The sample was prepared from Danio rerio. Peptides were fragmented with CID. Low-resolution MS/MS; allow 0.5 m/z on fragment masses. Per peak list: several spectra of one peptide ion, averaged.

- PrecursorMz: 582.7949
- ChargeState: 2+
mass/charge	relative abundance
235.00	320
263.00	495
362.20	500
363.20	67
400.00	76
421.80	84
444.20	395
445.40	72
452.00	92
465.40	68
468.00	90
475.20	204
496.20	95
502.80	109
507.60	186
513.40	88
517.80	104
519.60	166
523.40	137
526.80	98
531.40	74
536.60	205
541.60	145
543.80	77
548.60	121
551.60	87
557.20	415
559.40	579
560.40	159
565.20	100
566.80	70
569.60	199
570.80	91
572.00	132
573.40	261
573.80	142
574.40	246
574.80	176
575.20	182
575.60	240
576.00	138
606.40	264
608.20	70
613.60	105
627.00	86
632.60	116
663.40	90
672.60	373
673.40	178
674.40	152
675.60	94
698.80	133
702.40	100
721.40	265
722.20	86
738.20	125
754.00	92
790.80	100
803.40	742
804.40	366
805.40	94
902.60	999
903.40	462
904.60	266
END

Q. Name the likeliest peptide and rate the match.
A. MMVMLDPLSK
Posterior probability: 99%

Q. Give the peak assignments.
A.
y8 902.60
y7 803.40
y5 559.40
b3 362.20
y8 13C 903.40
y4 444.20
y6 672.60
y7 13C 804.40
b6 721.40
b5 606.40
b4-H2O 475.20
y6 13C 673.40
y5 13C 560.40
prec-H2O²⁺ 573.80
y8²⁺ 452.00
y4 13C 445.40
a4 465.40
b3 13C 363.20

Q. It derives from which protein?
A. NADH-ubiquinone oxidoreductase chain 4 (mt-nd4, Q9MIY1), residues 247 to 256.